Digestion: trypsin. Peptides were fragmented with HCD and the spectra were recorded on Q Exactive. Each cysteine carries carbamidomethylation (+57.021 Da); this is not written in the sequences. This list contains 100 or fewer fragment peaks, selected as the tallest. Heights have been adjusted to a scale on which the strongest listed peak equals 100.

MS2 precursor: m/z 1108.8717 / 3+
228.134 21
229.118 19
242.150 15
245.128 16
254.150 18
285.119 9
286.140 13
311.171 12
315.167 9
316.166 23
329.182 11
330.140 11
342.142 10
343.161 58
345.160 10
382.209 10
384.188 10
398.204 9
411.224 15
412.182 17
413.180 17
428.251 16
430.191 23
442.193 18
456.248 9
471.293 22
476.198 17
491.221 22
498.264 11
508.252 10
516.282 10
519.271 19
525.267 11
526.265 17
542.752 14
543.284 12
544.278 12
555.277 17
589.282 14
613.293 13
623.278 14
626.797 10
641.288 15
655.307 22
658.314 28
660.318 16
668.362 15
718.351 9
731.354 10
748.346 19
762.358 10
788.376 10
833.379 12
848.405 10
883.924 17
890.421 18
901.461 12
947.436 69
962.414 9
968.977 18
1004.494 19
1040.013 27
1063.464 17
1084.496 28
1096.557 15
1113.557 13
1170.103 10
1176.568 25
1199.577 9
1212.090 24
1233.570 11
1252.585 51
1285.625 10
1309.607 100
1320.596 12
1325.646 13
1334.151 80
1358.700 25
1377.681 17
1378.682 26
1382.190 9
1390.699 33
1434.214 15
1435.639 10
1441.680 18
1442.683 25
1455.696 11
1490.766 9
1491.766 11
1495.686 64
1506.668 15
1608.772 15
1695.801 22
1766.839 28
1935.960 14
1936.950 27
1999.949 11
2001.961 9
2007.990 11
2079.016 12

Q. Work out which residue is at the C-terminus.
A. Arginine, i.e. R.

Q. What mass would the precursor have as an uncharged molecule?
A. The expression (m/z − 1.00728) × 3 evaluates to 3323.593 Da.

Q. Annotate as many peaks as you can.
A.
m/z 242.150: b3
m/z 245.128: internal PF
m/z 311.171: b4-H2O
m/z 316.166: internal PFA
m/z 329.182: b4
m/z 330.140: internal SGAN
m/z 345.160: internal ACI
m/z 398.204: b5-H2O
m/z 476.198: internal PFAC
m/z 516.282: a7
m/z 519.271: y4
m/z 526.265: b7-H2O
m/z 542.752: y10++
m/z 544.278: b7
m/z 589.282: internal PFACI
m/z 626.797: y12++
m/z 641.288: b8-NH3
m/z 655.307: y13++
m/z 658.314: b8
m/z 660.318: internal PFACIA
m/z 748.346: y14++
m/z 762.358: y6
m/z 848.405: y16++
m/z 883.924: y17++
m/z 890.421: y8
m/z 947.436: y9
m/z 968.977: y19++
m/z 1004.494: y20++
m/z 1040.013: y21++
m/z 1084.496: y10
m/z 1096.557: y22++
m/z 1176.568: y23++
m/z 1212.090: y24++
m/z 1252.585: y12
m/z 1285.625: y25++
m/z 1309.607: y13
m/z 1325.646: y26-NH3++
m/z 1334.151: y26++
m/z 1495.686: y14
m/z 1608.772: y15
m/z 1695.801: y16
m/z 1766.839: y17
m/z 1936.950: y19
m/z 2007.990: y20
m/z 2079.016: y21

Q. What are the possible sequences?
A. LAGSSGANPFACIAAGIASLWGPAHGGANEACLR (0.99)

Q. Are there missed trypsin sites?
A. No missed sites.